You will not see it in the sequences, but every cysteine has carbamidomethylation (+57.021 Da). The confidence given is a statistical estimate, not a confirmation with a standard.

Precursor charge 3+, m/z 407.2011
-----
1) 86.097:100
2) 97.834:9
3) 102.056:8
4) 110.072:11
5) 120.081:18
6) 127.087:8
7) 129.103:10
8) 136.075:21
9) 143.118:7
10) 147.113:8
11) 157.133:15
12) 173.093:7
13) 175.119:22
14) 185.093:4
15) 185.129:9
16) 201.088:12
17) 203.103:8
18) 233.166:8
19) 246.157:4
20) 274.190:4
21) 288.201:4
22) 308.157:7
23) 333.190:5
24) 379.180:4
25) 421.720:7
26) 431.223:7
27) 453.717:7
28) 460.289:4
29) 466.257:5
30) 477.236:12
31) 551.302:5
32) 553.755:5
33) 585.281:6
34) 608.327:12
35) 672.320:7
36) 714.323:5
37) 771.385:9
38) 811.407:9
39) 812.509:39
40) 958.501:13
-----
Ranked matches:
1) LAEAYGHVGM[+15.9949]R (very strong, 99%)
Modifications: oxidation on M10
Bond coverage: 7 of 10
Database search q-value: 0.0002
Order not shown by the fragments: A4-Y5, H7-V8, G9-M10
Fragment matches: 86.097 (L/I immonium) | 175.119 (y1) | 136.075 (Y immonium) | 157.133 (a2) | 201.088 (AE internal) | 608.327 (y6-CH4SO) | 110.072 (H immonium) | 771.385 (y7-CH4SO) | 185.129 (b2) | 102.056 (E immonium) | 173.093 (AE-CO internal) | 421.720 (y8-CH4SO^2) | 453.717 (y8^2) | 672.320 (y6) | 308.157 (y5^2) | 551.302 (y5-CH4SO) | 553.755 (y10^2) | 379.180 (y3)

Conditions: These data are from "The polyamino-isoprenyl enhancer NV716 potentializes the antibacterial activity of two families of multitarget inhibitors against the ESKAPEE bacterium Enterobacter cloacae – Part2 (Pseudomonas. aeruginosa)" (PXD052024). Organism of origin: Pseudomonas aeruginosa BWHPSA046. Recorded for this sample: strain: PAO1; material: total cell lysate; extract: streptavidin enrichment of desthiobiotin-clicked proteins. Proteolytic enzyme: trypsin. Tandem mass spectra were obtained on Q Exactive Plus. The software merged each recognised isotope cluster into one peak at charge 1.